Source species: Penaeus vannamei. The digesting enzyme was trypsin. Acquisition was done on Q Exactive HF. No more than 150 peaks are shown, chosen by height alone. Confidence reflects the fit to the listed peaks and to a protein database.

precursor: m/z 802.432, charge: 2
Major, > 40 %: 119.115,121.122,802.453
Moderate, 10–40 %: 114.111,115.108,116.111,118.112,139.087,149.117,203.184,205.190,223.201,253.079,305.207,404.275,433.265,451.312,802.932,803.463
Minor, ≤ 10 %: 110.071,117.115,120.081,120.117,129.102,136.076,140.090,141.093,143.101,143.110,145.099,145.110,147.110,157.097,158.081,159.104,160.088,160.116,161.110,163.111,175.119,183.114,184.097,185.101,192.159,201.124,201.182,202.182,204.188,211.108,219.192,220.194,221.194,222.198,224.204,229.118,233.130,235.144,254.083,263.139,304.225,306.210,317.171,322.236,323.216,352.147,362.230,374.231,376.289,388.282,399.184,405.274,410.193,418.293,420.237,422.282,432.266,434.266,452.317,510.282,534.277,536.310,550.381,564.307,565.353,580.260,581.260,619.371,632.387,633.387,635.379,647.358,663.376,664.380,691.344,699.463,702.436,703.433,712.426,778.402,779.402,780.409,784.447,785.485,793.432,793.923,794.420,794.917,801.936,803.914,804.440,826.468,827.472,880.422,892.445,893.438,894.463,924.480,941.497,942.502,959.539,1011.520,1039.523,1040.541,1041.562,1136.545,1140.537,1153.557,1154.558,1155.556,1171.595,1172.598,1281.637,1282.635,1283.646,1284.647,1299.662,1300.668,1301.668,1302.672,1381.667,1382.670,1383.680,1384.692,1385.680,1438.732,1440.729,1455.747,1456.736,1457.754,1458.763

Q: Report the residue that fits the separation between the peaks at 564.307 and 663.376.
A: The distance between the peaks is 99.069, which fits the residue mass of valine (V), 99.068.

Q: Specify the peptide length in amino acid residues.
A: 8 residues in total.

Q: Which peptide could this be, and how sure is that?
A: {"[iTRAQ8plex]-QMVDNFNK[iTRAQ8plex]": "90%"}

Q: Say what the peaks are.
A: 114.11 tag reporter, 115.11 tag reporter, 116.11 tag reporter, 117.12 tag reporter, 118.11 tag reporter, 119.12 tag reporter, 120.12 tag reporter, 121.12 tag reporter, 433.27 b1+, 434.27 b1+ isotope, 451.31 y1+, 452.32 y1+ isotope, 536.31 a2+, 564.31 b2+, 565.35 y2+, 635.38 a3+, 663.38 b3+, 664.38 b3+ isotope, 712.43 y3+, 778.40 b4+, 779.40 b4+ isotope, 780.41 b4+ 2nd isotope, 793.43 prec-H2O++, 793.92 prec-NH3++, 794.42 prec-NH3++ isotope, 794.92 prec-NH3++ 2nd isotope, 826.47 y4+, 827.47 y4+ isotope, 892.45 b5+, 924.48 y5-NH3+, 941.50 y5+, 942.50 y5+ isotope, 1011.52 a6+, 1039.52 b6+, 1136.55 b7-NH3+, 1153.56 b7+, 1154.56 b7+ isotope, 1155.56 b7+ 2nd isotope, 1171.60 y7+, 1172.60 y7+ isotope

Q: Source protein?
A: FAD-binding PCMH-type domain-containing protein (C7M84_017304, A0A3R7PZQ0), residues 1269 to 1276 (other genes whose proteins hold it: 1).